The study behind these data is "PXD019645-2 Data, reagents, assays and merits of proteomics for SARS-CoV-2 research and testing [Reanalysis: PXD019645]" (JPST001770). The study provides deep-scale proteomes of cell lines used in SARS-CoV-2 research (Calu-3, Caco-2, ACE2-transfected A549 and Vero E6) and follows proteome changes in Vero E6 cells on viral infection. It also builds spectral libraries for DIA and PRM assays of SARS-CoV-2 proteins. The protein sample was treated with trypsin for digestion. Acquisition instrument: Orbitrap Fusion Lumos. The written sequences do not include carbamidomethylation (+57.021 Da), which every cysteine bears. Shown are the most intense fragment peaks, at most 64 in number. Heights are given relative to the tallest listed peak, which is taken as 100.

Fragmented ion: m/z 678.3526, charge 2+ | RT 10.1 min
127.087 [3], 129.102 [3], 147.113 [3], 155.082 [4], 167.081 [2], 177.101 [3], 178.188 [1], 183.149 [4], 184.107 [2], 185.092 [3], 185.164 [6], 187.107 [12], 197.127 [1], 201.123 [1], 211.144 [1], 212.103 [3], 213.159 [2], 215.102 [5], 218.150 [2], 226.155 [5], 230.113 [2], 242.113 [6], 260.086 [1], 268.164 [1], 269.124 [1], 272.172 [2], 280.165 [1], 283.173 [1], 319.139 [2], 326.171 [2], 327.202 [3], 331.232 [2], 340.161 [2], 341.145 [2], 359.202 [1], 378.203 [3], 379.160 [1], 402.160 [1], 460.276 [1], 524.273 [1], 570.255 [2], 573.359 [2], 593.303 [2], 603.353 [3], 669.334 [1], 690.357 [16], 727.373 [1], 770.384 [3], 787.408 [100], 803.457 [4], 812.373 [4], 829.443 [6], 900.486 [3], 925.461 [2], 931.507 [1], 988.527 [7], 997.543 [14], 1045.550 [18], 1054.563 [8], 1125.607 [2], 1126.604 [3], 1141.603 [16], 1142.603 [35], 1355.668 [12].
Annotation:
272.17,y2
359.20,y3
593.30,y5
690.36,y6
787.41,y7
900.49,y8
997.54,y9
1054.56,y10
1141.60,y11
215.10,b2
770.38,y7-NH3
341.15,b4-H2O
187.11,a2
127.09,internal-GP-CO
155.08,internal-GP
167.08,internal-SP-H2O
183.15,internal-PL-CO
185.09,internal-SP
211.14,internal-PL
242.11,internal-SGP
268.16,internal-GPL
Proposed peptide: DVSGPLPPAYSPR (99%)
Chemical formula: C61H94N16O19 | Monoisotopic mass: 1354.6881 Da | Share of listed intensity explained: 56% | Cleavages seen: 9 of 12 | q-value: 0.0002